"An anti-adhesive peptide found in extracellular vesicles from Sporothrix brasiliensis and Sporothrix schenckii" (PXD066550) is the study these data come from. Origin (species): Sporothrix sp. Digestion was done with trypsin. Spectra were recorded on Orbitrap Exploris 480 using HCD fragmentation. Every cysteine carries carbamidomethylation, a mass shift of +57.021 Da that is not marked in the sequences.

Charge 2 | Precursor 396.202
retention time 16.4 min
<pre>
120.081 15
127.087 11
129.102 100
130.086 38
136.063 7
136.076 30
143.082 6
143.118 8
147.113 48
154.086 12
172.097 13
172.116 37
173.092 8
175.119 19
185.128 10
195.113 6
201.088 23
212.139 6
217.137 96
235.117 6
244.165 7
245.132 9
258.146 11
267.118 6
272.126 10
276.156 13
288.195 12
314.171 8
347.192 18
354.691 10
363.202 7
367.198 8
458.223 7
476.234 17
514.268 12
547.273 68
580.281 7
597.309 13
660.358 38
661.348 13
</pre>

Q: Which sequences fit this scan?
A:
1. MLAEAEK, confident

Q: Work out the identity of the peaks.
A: 129.102 is y1-H2O+, 217.137 is a2+, 547.273 is y5+, 147.113 is y1+, 130.086 is y1-NH3+, 660.358 is y6+, 201.088 is AE internal, 347.192 is y3+, 476.234 is y4+, 276.156 is y2+, 258.146 is y2-H2O+, 185.128 is LA internal, 272.126 is AEA internal, 245.132 is b2+, 173.092 is AE-CO internal, 314.171 is LAE internal, 458.223 is y4-H2O+

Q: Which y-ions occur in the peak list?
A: y1, y2, y3, y4, y5 and y6.

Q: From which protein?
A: Hsp70 chaperone (SSA2, A0ABP0AWU8, Sporothrix eucalyptigena), residues 517 to 523; number of other genes with the same peptide: 1.

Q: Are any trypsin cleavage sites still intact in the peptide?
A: None.

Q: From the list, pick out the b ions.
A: b2.